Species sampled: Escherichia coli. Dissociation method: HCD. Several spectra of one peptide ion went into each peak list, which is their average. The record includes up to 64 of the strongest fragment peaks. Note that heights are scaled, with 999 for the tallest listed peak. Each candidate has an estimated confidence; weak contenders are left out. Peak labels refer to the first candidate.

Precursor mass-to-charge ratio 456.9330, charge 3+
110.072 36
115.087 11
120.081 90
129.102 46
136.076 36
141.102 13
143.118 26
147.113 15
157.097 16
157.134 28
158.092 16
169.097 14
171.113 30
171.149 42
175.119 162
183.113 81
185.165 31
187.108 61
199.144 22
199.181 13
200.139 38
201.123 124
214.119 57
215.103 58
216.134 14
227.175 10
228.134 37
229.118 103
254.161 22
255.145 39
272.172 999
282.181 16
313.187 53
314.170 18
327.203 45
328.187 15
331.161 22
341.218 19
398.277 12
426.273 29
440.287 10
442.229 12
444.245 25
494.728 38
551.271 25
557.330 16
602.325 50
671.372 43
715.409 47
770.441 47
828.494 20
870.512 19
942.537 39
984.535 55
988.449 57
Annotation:
ion	m/z
y1 +R	175.12
y2 +P	272.17
y5 +SKD	602.33
y6 +I	715.41
y7 +L	828.49
y8 +N	942.54
b2 +LD	229.12
b3 +V	328.19
y1-NH3	158.09
y2-H2O	254.16
y2-NH3	255.15
a2	201.12
internal VV-CO	171.15
internal DV-CO	187.11
internal VV	199.14
internal LI-CO	199.18
internal NL-CO	200.14
internal VN	214.12
internal DV	215.10
internal SK	216.13
internal LI	227.18
internal NL	228.13
internal VVN	313.19
internal DVV	314.17
internal VNL	327.20
internal SKD	331.16
internal NLI	341.22
internal VVNL	426.27
internal VNLI	440.29
internal ISKD	444.25
Candidate: LDVVNLISKDPR - near certain
Modified residues: none
Calculated monoisotopic mass: 1367.7773 Da
Bonds covered: 8 of 11
Species: Escherichia coli
Order not shown by the fragments: L1-D2, S8-D10